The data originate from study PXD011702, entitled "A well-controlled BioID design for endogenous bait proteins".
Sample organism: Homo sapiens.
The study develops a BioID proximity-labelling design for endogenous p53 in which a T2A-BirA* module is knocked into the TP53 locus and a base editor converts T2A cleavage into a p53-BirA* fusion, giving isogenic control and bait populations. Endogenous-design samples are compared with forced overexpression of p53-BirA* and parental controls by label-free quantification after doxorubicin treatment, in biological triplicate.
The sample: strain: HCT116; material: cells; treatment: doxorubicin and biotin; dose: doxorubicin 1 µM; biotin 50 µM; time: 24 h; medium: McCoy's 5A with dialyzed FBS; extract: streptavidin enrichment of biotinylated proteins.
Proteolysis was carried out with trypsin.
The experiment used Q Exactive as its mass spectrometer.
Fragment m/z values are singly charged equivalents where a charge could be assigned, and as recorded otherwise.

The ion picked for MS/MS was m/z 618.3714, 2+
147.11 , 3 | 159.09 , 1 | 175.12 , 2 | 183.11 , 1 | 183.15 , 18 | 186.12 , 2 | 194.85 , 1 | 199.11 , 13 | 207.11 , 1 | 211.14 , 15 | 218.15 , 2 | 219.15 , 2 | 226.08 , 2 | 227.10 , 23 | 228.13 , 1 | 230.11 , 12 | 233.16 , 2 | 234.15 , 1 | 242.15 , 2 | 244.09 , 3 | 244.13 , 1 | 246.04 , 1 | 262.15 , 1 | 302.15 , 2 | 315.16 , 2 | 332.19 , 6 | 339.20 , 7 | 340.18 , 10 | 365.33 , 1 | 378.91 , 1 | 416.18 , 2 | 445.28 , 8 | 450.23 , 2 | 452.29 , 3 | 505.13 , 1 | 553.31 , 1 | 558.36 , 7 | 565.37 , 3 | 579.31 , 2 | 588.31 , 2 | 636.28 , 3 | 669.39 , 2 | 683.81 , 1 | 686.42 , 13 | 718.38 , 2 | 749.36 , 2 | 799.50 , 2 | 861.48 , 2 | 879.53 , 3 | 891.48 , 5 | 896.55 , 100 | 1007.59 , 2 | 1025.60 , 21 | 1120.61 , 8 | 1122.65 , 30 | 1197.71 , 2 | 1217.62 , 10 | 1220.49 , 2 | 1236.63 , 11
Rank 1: LPEPIQLLNAK - very high
Mods: none
Elemental formula: C57H98N14O16
Theoretical neutral mass: 1234.7285 Da
Error: -0.2 ppm
Bonds covered: 10 of 10
Source protein: Bifunctional ligase/repressor BirA (birA, P06709)
Location: 60-70
Organism: Escherichia coli
Observed mass: 1234.728 Da
Order not shown by the fragments: none
Fragment annotation: 147.11 -> y1, 218.15 -> y2, 332.19 -> y3, 445.28 -> y4, 558.36 -> y5, 686.42 -> y6, 799.50 -> y7, 896.55 -> y8, 1025.60 -> y9, 1122.65 -> y10, 211.14 -> b2, 340.18 -> b3, 315.16 -> y3-NH3, 669.39 -> y6-NH3, 879.53 -> y8-NH3, 1007.59 -> y9-H2O, 553.31 -> y10-NH3^2+, 183.15 -> a2, 199.11 -> internal PE-CO, 227.10 -> internal PE, 228.13 -> internal LN, 242.15 -> internal IQ, 339.20 -> internal PIQ, 452.29 -> internal PIQL, 565.37 -> internal PIQLL